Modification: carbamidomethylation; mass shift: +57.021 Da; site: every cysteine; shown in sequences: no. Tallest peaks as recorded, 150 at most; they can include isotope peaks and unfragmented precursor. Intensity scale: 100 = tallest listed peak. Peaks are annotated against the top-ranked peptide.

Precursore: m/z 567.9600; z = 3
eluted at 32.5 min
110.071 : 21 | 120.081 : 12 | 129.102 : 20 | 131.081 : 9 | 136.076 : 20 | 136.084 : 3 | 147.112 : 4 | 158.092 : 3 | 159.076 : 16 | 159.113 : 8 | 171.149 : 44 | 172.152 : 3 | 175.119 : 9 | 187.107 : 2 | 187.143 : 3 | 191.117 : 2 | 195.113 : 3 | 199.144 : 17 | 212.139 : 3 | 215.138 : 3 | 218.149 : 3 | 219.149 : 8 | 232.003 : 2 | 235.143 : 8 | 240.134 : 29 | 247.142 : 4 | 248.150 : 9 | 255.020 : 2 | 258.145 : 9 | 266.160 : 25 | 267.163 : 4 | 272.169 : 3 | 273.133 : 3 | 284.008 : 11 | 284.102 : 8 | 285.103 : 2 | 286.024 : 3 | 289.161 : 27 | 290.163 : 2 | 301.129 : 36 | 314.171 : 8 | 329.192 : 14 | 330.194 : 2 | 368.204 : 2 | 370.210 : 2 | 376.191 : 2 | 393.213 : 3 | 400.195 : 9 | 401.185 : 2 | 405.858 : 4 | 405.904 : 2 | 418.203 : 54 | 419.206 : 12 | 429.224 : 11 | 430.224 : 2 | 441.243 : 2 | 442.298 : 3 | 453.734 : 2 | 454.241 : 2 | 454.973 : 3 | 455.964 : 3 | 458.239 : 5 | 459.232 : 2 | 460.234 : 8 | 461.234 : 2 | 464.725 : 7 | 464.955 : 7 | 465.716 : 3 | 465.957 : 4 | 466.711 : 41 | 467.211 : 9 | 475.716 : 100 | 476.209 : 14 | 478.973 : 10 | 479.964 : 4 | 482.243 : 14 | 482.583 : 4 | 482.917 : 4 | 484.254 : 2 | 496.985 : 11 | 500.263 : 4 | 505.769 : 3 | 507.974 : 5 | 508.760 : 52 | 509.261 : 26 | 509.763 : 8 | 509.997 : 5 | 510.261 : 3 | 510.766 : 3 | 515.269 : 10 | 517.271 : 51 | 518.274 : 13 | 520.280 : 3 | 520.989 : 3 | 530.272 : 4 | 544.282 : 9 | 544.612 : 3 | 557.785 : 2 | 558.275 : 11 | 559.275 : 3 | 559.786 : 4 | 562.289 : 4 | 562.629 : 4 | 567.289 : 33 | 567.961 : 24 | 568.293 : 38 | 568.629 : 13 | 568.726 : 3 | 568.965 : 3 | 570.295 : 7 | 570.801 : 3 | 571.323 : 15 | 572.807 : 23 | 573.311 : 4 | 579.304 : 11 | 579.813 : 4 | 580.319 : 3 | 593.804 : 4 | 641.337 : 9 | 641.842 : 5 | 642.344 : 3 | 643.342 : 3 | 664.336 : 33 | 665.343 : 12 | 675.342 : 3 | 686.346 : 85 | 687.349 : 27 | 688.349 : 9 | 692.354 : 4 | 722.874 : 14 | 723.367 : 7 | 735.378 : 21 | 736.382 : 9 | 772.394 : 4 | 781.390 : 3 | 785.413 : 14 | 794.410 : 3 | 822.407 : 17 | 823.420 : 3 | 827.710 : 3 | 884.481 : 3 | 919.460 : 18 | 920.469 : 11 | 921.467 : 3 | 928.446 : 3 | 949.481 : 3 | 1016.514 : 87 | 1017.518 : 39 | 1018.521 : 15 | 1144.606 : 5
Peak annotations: y1 175.119, y3 289.161, y4 418.203, y5 517.271, y6 664.336, y7 735.378, y8 822.407, y9 919.460, y9^2+ 460.234, y10 1016.514, y10^2+ 508.760, y11 1144.606, y11^2+ 572.807, y12^2+ 641.337, y13^2+ 722.874, y14^3+ 515.269, y15^3+ 544.282, b2 159.076, b3 258.145, b9^2+ 484.254, y1-NH3 158.092, y4-H2O 400.195, b3-H2O 240.134, b9-H2O 949.481, a2 131.081, precursor-NH3^3+ 562.289, precursor^3+ 567.961, int SV-CO 159.113, int SV 187.107, int PP 195.113, int FV-CO 219.149, int FV 247.142, int HK 266.160, int YH-CO 273.133, int YH 301.129, int YHK 429.224, imm H 110.071, imm F 120.081, imm Y 136.076, int HK isotope 267.163, y3 isotope 290.163, y4 isotope 419.206, int YHK isotope 430.224, y10^2+ isotope 509.261, y10^2+ 2nd isotope 509.763, y10^2+ 3rd isotope 510.261, y5 isotope 518.274, y15^3+ isotope 544.612, precursor-NH3^3+ isotope 562.629, precursor^3+ isotope 568.293, precursor^3+ 2nd isotope 568.629, precursor^3+ 3rd isotope 568.965, y11^2+ isotope 573.311, y12^2+ isotope 641.842, y12^2+ 2nd isotope 642.344, y6 isotope 665.343, y7 isotope 736.382, y9 isotope 920.469, y9 2nd isotope 921.467, y10 isotope 1017.518, y10 2nd isotope 1018.521
Peptide candidates: {"ASVYHKPPSAFVEGGR": "99%"}
PTMs: none; Precursor mass error: -3.1 ppm; Backbone bonds with an ion: 14 of 15; Source protein: AP-1 complex subunit beta-1 (AP1B1, Q10567); Protein positions: 571-586; Observed mass: 1700.858 Da

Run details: Species of origin: Homo sapiens. Acquired with HCD fragmentation.